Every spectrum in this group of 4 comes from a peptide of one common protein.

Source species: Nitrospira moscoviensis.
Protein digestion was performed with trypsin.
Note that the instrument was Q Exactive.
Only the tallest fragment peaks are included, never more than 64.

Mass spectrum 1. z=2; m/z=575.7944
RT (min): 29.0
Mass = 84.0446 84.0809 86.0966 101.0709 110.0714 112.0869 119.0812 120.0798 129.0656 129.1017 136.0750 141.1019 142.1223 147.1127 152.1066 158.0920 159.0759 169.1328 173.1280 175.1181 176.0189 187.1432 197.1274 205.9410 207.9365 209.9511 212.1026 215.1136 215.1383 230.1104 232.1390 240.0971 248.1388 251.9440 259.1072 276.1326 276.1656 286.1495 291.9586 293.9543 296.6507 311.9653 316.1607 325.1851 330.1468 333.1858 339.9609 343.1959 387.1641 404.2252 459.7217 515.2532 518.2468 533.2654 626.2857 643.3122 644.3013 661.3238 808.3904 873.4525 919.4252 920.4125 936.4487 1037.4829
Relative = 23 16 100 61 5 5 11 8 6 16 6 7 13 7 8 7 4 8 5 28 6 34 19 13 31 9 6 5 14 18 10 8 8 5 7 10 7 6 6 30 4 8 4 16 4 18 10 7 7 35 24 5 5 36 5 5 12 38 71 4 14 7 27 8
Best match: LTQFQEATGR, 0.99
Ions assigned: 84.0446 [imm E-H2O], 86.0966 [imm L/I], 101.0709 [imm Q], 112.0869 [imm R-NH3], 120.0798 [imm F], 158.0920 [y1-NH3], 159.0759 [int TG], 175.1181 [y1], 187.1432 [a2], 197.1274 [b2-H2O], 212.1026 [int TQ-H2O], 215.1136 [y2-NH3], 215.1383 [b2], 230.1104 [int TQ], 232.1390 [y2], 248.1388 [int QF-CO], 276.1326 [int QF], 316.1607 [y3-NH3], 325.1851 [b3-H2O], 333.1858 [y3], 343.1959 [b3], 404.2252 [y4], 459.7217 [y8-H2O 2+], 515.2532 [y5-H2O], 533.2654 [y5], 643.3122 [y6-H2O], 644.3013 [y6-NH3], 661.3238 [y6], 808.3904 [y7], 919.4252 [y8-NH3], 936.4487 [y8]

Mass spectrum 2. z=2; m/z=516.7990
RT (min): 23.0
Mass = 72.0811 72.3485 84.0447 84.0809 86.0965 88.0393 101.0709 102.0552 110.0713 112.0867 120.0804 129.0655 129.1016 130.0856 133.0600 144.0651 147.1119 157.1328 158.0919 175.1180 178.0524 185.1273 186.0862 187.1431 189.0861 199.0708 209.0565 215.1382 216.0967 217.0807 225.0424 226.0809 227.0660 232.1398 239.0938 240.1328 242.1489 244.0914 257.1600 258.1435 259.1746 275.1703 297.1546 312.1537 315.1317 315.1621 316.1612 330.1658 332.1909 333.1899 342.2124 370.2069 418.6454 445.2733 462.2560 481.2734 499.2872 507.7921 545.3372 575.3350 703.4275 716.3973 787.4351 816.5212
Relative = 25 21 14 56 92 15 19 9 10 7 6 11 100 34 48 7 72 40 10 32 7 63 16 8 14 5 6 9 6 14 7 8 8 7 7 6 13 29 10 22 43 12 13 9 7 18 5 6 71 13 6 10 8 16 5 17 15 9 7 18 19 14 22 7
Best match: DTIKIESVK, 0.99
Ions assigned: 72.0811 [imm V], 84.0447 [imm E-H2O], 84.0809 [imm K-NH3], 86.0965 [imm L/I], 88.0393 [a1], 102.0552 [imm E], 129.1016 [y1-H2O], 130.0856 [y1-NH3], 147.1119 [y1], 189.0861 [a2], 199.0708 [b2-H2O], 217.0807 [b2], 312.1537 [b3-H2O], 330.1658 [b3], 462.2560 [y4], 507.7921 [precursor-H2O 2+], 575.3350 [y5], 703.4275 [y6], 787.4351 [b7], 816.5212 [y7]

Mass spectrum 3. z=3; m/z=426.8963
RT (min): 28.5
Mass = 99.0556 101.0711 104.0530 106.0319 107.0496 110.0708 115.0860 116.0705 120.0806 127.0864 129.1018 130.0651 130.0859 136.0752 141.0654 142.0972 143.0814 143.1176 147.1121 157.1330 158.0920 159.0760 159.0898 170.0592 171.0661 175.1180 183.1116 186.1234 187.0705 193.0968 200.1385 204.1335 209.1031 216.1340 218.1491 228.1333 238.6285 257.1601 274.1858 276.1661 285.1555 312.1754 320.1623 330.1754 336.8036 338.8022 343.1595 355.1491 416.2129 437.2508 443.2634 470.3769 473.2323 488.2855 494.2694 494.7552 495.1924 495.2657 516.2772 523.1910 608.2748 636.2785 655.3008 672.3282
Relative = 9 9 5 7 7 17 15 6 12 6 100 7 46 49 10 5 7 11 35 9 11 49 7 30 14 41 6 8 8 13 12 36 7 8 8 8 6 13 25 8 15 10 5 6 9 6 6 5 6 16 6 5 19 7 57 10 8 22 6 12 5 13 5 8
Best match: SKNIDNLGYVR, 0.99
Ions assigned: 136.0752 [imm Y], 158.0920 [y1-NH3], 175.1180 [y1], 216.1340 [b2], 257.1601 [y2-NH3], 274.1858 [y2], 285.1555 [int NLG], 330.1754 [b3], 343.1595 [int NID], 437.2508 [y3], 443.2634 [b4], 494.2694 [y4], 655.3008 [b6-NH3], 672.3282 [b6]

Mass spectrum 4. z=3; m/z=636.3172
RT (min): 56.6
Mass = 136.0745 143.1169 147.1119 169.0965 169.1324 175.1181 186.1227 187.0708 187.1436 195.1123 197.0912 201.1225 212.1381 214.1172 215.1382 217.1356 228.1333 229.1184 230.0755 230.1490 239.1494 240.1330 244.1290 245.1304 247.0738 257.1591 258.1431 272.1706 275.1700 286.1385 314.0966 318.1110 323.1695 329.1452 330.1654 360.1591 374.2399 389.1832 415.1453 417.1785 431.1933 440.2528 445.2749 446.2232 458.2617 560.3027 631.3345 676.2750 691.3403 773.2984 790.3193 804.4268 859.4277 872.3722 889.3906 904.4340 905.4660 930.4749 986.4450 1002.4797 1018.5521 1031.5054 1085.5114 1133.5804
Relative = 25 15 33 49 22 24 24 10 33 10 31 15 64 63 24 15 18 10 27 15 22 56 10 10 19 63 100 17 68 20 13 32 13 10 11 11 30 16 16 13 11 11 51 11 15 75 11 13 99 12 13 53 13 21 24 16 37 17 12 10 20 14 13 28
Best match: VNDDTTKDLTLMDAVQK, 0.99
Ions assigned: 147.1119 [y1], 186.1227 [a2], 187.0708 [int DA], 187.1436 [int LT-CO], 197.0912 [b2-NH3], 201.1225 [int DL-CO], 212.1381 [int TK-H2O], 214.1172 [b2], 215.1382 [int LT], 217.1356 [int LM-CO], 228.1333 [int VQ], 229.1184 [int DL], 230.0755 [int ND], 230.1490 [int TK], 244.1290 [int KD], 245.1304 [int LM], 247.0738 [int MD], 257.1591 [y2-H2O], 258.1431 [y2-NH3], 275.1700 [y2], 286.1385 [int DAV], 318.1110 [int MDA], 329.1452 [b3], 330.1654 [int DLT], 360.1591 [int LMD], 374.2399 [y3], 417.1785 [int MDAV], 431.1933 [int LMDA], 445.2749 [y4], 446.2232 [int DTTK], 458.2617 [int TKDL], 560.3027 [y5], 631.3345 [y11 2+], 691.3403 [y6], 804.4268 [y7], 872.3722 [b8-NH3], 889.3906 [b8], 904.4340 [y16 2+], 905.4660 [y8], 1002.4797 [b9], 1018.5521 [y9], 1085.5114 [b10-H2O], 1133.5804 [y10]

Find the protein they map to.
Carboxy-terminal-processing protease (ctpA, A0A0K2GG72).

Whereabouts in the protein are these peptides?
VNDDTTKDLTLMDAVQK (140-156), DTIKIESVK (185-193), SKNIDNLGYVR (194-204), LTQFQEATGR (205-214).

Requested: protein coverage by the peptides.
Coverage = 47/442 residues = 11%.